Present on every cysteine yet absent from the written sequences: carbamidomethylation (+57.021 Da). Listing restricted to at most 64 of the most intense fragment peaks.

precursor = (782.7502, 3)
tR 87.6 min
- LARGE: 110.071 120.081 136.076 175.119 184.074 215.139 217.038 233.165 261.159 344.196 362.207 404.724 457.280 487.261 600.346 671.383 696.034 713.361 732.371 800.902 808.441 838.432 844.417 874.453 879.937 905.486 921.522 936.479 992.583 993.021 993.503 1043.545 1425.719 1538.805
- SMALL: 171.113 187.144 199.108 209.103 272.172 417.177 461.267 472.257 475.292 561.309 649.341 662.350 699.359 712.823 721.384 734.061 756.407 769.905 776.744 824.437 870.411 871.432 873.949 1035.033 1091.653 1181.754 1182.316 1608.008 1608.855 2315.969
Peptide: FITLLASHPFFEIHALGASPR + a sodium ion in place of a proton (+21.982 Da) (site open) - 90%
Protein: Aspartate-semialdehyde dehydrogenase (A0A0F7SNT6)
Taxon: Phaffia rhodozyma
Ions assigned:
m/z 175.119: y1
m/z 272.172: y2
m/z 487.261: y5
m/z 600.346: y6
m/z 671.383: y7
m/z 808.441: y8
m/z 404.724: y8 2+
m/z 921.522: y9
m/z 461.267: y9 2+
m/z 732.371: y13 2+
m/z 800.902: y14 2+
m/z 844.417: y15 2+
m/z 879.937: y16 2+
m/z 936.479: y17 2+
m/z 993.021: y18 2+
m/z 662.350: y18 3+
m/z 1043.545: y19 2+
m/z 696.034: y19 3+
m/z 261.159: b2
m/z 362.207: b3
m/z 475.292: b4
m/z 1425.719: b12
m/z 713.361: b12 2+
m/z 1538.805: b13
m/z 769.905: b13 2+
m/z 838.432: b14 2+
m/z 873.949: b15 2+
m/z 1035.033: y19-NH3 2+
m/z 344.196: b3-H2O
m/z 457.280: b4-H2O
m/z 233.165: a2
m/z 776.744: parent-H2O 3+
m/z 171.113: int LG
m/z 187.144: int IT-CO
m/z 209.103: int HA
m/z 215.139: int IT
m/z 110.071: imm. H
m/z 120.081: imm. F
m/z 874.453: b15 2+ 13C

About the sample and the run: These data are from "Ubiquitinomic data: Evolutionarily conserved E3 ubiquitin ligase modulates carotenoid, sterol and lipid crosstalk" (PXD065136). Species of origin: Phaffia rhodozyma. Proteins were extracted from 12 h cultures in urea buffer, alkylated with iodoacetamide, digested with trypsin and desalted on C18. K-ε-GG peptides were enriched by antibody. Analysis used nanoLC C18 on a Q Exactive HF-X in positive mode, DDA top20 with HCD. Conditions of this sample: strain: CBS 6938; genotype: wild type; material: cells; time: 12 h culture; extract: K-ε-GG ubiquitin remnant peptide enrichment. Protease: trypsin. Mass spectrometer: Q Exactive HF-X. Fragmentation method: HCD.